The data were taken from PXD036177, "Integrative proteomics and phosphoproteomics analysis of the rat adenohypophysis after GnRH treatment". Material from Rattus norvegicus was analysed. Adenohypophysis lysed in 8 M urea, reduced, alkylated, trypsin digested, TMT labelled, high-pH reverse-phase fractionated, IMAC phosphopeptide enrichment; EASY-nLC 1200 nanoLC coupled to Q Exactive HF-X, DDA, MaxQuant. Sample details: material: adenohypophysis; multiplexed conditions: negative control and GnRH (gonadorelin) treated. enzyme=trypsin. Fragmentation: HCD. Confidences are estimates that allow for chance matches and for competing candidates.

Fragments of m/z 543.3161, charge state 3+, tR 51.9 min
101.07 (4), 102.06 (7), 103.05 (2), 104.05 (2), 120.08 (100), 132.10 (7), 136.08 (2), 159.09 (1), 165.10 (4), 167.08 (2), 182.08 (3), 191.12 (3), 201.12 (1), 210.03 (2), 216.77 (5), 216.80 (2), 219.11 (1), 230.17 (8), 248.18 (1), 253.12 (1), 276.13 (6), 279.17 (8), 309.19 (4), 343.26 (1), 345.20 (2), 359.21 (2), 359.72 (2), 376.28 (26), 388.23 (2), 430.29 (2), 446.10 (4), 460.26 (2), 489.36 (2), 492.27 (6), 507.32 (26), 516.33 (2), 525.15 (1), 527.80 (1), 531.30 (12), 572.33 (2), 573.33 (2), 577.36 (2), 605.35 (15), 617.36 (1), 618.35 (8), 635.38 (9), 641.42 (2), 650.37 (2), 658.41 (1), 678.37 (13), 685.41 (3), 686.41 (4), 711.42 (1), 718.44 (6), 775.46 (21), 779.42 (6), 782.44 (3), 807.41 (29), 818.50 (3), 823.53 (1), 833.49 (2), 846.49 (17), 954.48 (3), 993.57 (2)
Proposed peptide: (+229.16)-DFLLGAFQMK(+229.16)
Certainty: high, 99%
Modified residues: a TMT 6/10/11-plex tag on the N-terminus and a TMT 6/10/11-plex tag on K10; Molecular formula: C71[13C]8H124N14[15N]2O18S; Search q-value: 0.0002; Protein match: Bifunctional epoxide hydrolase 2 (Ephx2, P80299); Taxon: Rattus norvegicus
Fragment annotation: immonium Q (101.07), immonium M (104.05), immonium F (120.08), int. AF-CO (191.12), int. AF (219.11), cleaved tag (230.17), int. FQ (276.13), b1 (345.20), y1 (376.28), b2 (492.27), y2 (507.32), a3 (577.36), b3 (605.35), y3-H2O (617.36), y3-NH3 (618.35), y3 (635.38), b4 (718.44), b5 (775.46), y4 (782.44), a6 (818.50), b6 (846.49), b7 (993.57)